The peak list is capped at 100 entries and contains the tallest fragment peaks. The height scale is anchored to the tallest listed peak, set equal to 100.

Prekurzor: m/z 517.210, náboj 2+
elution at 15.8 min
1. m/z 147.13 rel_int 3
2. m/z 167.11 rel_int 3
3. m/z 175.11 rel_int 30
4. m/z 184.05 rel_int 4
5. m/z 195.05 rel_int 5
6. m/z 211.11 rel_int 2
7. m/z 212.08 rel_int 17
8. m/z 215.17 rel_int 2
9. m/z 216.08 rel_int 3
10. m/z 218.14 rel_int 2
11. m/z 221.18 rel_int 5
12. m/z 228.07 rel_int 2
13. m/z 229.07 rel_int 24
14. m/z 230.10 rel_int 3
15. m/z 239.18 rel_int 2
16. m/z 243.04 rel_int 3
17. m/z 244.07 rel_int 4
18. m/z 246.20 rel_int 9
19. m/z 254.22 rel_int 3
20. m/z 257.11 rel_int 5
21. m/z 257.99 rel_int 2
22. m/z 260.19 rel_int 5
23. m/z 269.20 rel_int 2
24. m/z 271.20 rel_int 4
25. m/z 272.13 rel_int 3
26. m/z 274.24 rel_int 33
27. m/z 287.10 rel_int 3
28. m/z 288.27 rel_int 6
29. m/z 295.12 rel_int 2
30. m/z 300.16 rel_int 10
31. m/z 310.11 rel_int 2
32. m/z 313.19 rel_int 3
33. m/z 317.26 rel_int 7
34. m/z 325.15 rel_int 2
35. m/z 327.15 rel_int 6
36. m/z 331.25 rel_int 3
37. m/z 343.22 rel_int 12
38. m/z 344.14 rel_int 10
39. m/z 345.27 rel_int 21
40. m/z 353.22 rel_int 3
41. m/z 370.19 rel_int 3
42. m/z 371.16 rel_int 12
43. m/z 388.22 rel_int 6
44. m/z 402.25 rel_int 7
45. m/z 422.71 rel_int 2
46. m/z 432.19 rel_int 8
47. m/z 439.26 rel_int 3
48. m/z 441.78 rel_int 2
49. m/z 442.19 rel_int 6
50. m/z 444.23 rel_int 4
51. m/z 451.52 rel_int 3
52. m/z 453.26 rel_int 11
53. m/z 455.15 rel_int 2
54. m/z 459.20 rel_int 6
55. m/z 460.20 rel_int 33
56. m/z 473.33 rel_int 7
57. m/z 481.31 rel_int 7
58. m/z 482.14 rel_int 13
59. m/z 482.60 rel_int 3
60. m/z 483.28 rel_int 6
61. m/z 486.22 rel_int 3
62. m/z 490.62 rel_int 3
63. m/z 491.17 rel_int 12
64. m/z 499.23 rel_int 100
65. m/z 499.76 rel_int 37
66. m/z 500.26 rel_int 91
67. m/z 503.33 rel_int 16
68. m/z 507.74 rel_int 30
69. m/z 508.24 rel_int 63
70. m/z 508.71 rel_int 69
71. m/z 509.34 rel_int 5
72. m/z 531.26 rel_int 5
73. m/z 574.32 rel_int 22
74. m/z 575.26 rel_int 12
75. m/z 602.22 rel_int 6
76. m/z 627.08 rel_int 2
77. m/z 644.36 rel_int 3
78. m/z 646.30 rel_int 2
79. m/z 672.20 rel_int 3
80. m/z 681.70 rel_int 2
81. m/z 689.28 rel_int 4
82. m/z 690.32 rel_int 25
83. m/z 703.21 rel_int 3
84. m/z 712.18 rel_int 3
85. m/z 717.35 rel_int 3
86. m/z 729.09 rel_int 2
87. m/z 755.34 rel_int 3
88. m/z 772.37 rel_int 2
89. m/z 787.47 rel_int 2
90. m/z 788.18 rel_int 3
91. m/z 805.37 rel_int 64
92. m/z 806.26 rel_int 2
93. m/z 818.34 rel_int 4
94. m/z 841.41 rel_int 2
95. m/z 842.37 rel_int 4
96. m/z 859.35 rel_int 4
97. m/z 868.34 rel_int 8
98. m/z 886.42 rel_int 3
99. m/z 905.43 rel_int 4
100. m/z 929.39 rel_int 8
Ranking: {"NDDDAQAER": 0.95}
Calculated mass: 1032.4108 Da; Explained intensity: 24%; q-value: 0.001; Observed mass: 1032.405 Da; Order not shown by the fragments: N1-D3, Q6-E8
Labelled peaks:
175.11 → y1
212.08 → b2-18
317.26 → a3
327.15 → b3-18
345.27 → b3 or y6^2
432.19 → a4
442.19 → b4-18
460.20 → b4
503.33 → y4
508.24 → precursor-18^2
531.26 → b5
574.32 → y5
689.28 → y6
841.41 → b8-18
842.37 → b8-17
859.35 → b8

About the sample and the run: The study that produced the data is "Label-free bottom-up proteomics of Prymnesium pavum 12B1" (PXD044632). Organism: Prymnesium parvum. Recorded for this sample: strain: 12B1; material: lyophilized cell pellet; extract: tryptic peptides (urea/SDS lysate). Enzymatic digestion was performed using trypsin. Instrument: Orbitrap Fusion (fragmentation by CID). MS2 resolution: low (0.5 m/z tolerance).